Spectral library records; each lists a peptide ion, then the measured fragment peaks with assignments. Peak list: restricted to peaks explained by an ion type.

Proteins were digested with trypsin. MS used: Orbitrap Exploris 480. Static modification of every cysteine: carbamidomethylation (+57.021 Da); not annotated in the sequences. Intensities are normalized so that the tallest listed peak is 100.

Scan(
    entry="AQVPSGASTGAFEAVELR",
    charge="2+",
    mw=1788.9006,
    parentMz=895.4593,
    m_z=[120.080, 171.112, 175.118, 183.074, 200.102, 242.113, 288.202, 299.171, 313.148, 400.179, 417.241, 746.372, 746.868, 863.455, 991.511, 992.516, 1092.564, 1179.591, 1394.665, 1491.734],
    intensity=[12, 8, 33, 12, 100, 8, 12, 18, 10, 7, 7, 21, 34, 20, 20, 23, 9, 27, 15, 66],
    annotation=["F immonium", "int AV", "y1", "b2-NH3", "b2", "int PSG", "y2", "b3", "int PSGA", "int PSGAS", "y3", "y15^2", "y15^2 iso1", "y7", "y9", "y9 iso1", "y10", "y11", "y14", "y15"]
)
Confidence in the match: very high